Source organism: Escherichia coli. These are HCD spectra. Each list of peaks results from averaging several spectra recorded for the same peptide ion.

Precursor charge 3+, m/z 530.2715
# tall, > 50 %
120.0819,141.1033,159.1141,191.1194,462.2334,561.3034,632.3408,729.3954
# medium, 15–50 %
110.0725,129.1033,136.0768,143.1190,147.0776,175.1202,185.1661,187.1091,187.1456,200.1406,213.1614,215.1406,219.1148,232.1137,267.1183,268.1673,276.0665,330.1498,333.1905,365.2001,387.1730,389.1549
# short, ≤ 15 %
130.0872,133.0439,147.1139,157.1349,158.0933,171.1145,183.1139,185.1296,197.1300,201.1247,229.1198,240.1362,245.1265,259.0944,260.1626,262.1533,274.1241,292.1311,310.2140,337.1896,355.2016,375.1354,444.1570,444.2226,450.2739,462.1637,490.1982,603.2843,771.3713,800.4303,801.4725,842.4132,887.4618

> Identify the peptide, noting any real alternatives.
1. LTLC(+57.02)DVSAPAVEASR (0.99)

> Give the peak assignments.
133.0439 (immonium C(cam)), 143.1190 (AV-CO internal), 158.0933 (y1-NH3), 159.1141 (VS-CO internal), 171.1145 (AV internal), 175.1202 (y1), 187.1091 (VS internal), 187.1456 (a2), 197.1300 (b2-H2O), 201.1247 (VE-CO internal), 215.1406 (b2), 229.1198 (VE internal), 240.1362 (APA internal), 245.1265 (y2-NH3), 262.1533 (y2), 268.1673 (PAV internal), 274.1241 (LC(+57.02) internal), 276.0665 (C(+57.02)D internal), 310.2140 (b3-H2O), 333.1905 (y3), 355.2016 (VSAP internal), 365.2001 (y7++), 375.1354 (C(+57.02)DV internal), 389.1549 (LC(+57.02)D internal), 444.2226 (y4-H2O), 462.1637 (C(+57.02)DVS internal), 462.2334 (y4), 490.1982 (TLC(+57.02)D internal), 561.3034 (y5), 603.2843 (b5), 632.3408 (y6), 729.3954 (y7), 771.3713 (b7-H2O), 800.4303 (y8), 842.4132 (b8-H2O), 887.4618 (y9)

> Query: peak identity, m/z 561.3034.
The ion y5 gives the peak at m/z 561.3034; it corresponds to the last 5 residues (VEASR), charge 1+.

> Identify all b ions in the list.
b2 and b5.

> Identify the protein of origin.
Ribosomal RNA small subunit methyltransferase C (rsmC, P39406), residues 223 to 237.